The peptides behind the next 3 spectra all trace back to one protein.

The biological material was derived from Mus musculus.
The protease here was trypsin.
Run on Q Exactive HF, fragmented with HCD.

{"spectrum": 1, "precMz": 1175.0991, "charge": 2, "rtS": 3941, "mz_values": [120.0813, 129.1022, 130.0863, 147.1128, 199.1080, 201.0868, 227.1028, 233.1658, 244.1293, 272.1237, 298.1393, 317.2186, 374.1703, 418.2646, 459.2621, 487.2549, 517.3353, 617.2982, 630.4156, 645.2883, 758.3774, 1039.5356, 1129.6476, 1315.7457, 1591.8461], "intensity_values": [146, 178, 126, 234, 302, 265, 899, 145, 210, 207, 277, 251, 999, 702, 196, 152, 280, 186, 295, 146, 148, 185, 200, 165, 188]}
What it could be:
1. AEAPEFIEM(ox)SVEQEILVTGIK: secure
Assigned peaks:
ion	m/z
int(PEF)	374.1703
int(PE)	227.1028
y4	418.2646
int(PE-CO)	199.1080
y6	630.4156
y5	517.3353
int(EAP)	298.1393
b2	201.0868
y3	317.2186
y1	147.1128
a3	244.1293
b3	272.1237
y10	1129.6476
y18++	1039.5356
y1-H2O	129.1022
y12	1315.7457
int(PEFI)	487.2549
b7	758.3774
Imm-F	120.0813
b6	645.2883
y1-NH3	130.0863

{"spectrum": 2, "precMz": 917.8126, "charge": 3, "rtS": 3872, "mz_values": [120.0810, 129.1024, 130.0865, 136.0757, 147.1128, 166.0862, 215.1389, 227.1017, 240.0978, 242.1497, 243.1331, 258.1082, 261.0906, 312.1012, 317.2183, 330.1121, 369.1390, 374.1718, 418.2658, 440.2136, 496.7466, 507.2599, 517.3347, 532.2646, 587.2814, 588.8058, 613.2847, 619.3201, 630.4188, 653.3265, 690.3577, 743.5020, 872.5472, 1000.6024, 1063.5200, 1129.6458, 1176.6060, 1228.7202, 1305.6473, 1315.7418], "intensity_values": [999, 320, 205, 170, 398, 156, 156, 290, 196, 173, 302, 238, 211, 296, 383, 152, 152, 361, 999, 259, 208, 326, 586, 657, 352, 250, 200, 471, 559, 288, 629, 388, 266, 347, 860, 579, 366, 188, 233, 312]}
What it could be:
1. APIHAEAPEFIEMSVEQEILVTGIK: secure
Assigned peaks:
ion	m/z
Imm-F	120.0810
y4	418.2658
b10	1063.5200
b10++	532.2646
b7	690.3577
y5	517.3347
y10	1129.6458
y6	630.4188
b6	619.3201
y1	147.1128
y7	743.5020
y3	317.2183
b11	1176.6060
int(PEF)	374.1718
y9	1000.6024
y1-H2O	129.1024
y12	1315.7418
int(IE)	243.1331
int(PE)	227.1017
b12++	653.3265
y8	872.5472
b11++	588.8058
int(EQ)	258.1082
b12	1305.6473
int(EM)	261.0906
y1-NH3	130.0865
int(EQ-H2O)	240.0978
y11	1228.7202
int(IE-CO)	215.1389

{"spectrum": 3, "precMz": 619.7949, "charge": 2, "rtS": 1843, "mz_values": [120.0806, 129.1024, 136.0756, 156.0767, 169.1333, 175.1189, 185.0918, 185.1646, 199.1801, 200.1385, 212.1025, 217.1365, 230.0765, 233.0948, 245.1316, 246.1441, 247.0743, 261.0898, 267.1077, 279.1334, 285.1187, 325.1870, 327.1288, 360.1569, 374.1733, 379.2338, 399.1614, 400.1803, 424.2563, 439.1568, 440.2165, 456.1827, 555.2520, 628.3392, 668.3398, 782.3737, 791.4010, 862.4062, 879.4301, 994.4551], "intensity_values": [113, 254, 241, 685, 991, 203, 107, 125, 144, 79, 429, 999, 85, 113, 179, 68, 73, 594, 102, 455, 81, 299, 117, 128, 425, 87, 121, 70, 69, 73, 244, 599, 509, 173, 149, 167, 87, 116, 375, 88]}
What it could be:
1. IMDPNIVGNEH: secure
Assigned peaks:
ion	m/z
a2	217.1365
y1	156.0767
y4	456.1827
y5	555.2520
int(PN)	212.1025
y8	879.4301
int(PNI)	325.1870
y8++	440.2165
b2	245.1316
y7	782.3737
y6	668.3398
b3	360.1569
y3	399.1614
int(DPN)	327.1288
y8-NH3	862.4062
y2-H2O	267.1077
y9	994.4551
y2	285.1187
int(MD)	247.0743
y4-NH3	439.1568
int(VGNE)	400.1803
int(PNIV)	424.2563

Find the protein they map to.
ATP synthase F(1) complex catalytic subunit beta, mitochondrial (Atp5f1b, P56480).

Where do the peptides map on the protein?
APIHAEAPEFIEMSVEQEILVTGIK (164-188), AEAPEFIEMSVEQEILVTGIK (168-188), IMDPNIVGNEH (407-417).

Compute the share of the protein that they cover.
Covered residues: 36/529 (7%).